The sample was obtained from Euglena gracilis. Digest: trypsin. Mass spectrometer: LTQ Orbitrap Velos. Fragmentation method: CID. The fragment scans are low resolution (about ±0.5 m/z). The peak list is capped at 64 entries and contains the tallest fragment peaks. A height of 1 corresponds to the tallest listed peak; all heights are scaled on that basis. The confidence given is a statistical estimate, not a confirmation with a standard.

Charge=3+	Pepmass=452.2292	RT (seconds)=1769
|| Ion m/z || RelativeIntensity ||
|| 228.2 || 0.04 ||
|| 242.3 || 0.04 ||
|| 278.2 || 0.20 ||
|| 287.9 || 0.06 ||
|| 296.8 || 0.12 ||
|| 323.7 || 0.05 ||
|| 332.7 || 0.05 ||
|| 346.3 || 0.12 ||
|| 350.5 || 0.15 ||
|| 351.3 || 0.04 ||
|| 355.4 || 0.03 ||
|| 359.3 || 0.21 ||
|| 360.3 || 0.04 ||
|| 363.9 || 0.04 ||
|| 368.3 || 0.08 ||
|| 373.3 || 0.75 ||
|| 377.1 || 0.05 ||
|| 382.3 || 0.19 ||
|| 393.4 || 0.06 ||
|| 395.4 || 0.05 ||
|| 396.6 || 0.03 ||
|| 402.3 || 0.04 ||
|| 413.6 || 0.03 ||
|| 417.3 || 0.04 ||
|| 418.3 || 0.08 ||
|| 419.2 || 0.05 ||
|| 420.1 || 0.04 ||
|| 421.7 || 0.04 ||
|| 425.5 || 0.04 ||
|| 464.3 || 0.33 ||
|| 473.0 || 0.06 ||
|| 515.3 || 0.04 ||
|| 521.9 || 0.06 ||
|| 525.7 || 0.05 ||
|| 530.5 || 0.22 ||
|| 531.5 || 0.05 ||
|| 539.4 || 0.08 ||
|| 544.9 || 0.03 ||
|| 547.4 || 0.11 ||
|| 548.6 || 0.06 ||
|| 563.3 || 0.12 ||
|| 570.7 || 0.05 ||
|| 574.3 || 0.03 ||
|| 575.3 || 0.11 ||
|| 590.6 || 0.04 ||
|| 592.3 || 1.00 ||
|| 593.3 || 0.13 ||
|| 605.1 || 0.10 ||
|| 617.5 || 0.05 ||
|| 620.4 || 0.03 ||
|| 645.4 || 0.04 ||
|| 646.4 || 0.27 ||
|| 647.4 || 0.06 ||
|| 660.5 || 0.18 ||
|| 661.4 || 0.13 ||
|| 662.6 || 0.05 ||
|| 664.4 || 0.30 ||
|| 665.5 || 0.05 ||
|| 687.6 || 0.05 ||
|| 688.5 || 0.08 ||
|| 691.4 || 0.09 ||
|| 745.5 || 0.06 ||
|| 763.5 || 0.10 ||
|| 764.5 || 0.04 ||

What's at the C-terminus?
That is lysine (K).

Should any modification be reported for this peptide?
None.

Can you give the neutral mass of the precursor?
First m/z − 1.00728, then × 3: 1353.666 Da.

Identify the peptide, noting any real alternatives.
KFTDATVQADMK, probability 99%

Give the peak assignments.
278.2	y_2
464.3	y_4
592.3	y_5
296.8	y_5^2+
691.4	y_6
346.3	y_6^2+
563.3	b_5
664.4	b_6
332.7	b_6^2+
763.5	b_7
382.3	b_7^2+
539.4	b_10^2+
574.3	y_5-H2O
575.3	y_5-NH3
359.3	b_3-H2O
646.4	b_6-H2O
745.5	b_7-H2O
373.3	b_7-H2O^2+
530.5	b_10-H2O^2+
605.1	b_11^2+ or y_11-H2O^2+
593.3	y_5 iso1
647.4	b_6-H2O iso1
665.5	b_6 iso1
764.5	b_7 iso1